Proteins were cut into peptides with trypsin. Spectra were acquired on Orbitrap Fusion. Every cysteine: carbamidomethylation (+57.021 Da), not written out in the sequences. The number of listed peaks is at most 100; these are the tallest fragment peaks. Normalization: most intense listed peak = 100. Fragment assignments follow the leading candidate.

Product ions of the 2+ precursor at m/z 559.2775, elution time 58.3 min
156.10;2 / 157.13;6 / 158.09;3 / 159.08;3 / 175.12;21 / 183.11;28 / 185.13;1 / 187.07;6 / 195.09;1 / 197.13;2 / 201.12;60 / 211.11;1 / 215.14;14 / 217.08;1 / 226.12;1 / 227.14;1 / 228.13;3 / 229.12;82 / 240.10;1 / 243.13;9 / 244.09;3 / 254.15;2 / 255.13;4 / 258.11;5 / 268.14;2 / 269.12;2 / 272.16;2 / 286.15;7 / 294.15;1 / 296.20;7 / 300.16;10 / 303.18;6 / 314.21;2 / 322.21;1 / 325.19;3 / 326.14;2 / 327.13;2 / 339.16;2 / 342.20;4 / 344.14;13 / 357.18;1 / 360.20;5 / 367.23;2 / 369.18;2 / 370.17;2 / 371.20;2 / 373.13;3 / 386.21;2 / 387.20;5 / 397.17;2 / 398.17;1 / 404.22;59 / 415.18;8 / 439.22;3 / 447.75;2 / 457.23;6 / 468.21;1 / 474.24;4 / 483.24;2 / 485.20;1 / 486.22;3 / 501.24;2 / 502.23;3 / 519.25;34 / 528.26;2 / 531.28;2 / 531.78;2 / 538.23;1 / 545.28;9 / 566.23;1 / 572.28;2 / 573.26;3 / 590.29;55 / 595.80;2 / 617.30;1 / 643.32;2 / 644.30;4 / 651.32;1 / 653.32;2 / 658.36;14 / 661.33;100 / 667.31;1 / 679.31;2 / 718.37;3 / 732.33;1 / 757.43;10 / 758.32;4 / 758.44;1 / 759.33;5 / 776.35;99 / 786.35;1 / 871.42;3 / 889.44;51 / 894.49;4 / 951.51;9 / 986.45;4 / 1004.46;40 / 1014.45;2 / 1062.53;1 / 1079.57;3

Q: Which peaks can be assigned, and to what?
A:
* 175.12 = y1+ +R
* 303.18 = y2+ +Q
* 404.22 = y3+ +T
* 519.25 = y4+ +D
* 590.29 = y5+ +A
* 661.33 = y6+ +A
* 776.35 = y7+ +D
* 889.44 = y8+ +L
* 1004.46 = y9+ +D
* 229.12 = b2+ +LD
* 342.20 = b3+ +L
* 457.23 = b4+ +D
* 528.26 = b5+ +A
* 158.09 = y1-NH3+
* 286.15 = y2-NH3+
* 386.21 = y3-H2O+
* 387.20 = y3-NH3+
* 501.24 = y4-H2O+
* 502.23 = y4-NH3+
* 572.28 = y5-H2O+
* 573.26 = y5-NH3+
* 643.32 = y6-H2O+
* 644.30 = y6-NH3+
* 759.33 = y7-NH3+
* 871.42 = y8-H2O+
* 986.45 = y9-H2O+
* 211.11 = b2-H2O+
* 439.22 = b4-H2O+
* 201.12 = a2+
* 314.21 = a3+
* 159.08 = int. DA-CO
* 187.07 = int. DA
* 217.08 = int. DT
* 258.11 = int. DAA
* 300.16 = int. LDA
* 344.14 = int. DLD
* 373.13 = int. DAAD
* 415.18 = int. DLDA

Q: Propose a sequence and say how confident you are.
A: {"LDLDAADTQR": "confident"}

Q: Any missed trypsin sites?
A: The peptide contains none.

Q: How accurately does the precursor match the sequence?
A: Calc. m/z 559.2778, error -0.6 ppm.

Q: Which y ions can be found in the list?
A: y1, y2, y3, y4, y5, y6, y7, y8 and y9.

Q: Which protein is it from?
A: DNA-directed RNA polymerase subunit beta (rpoB, Q5LMQ5, Ruegeria pomeroyi), residues 429 to 438.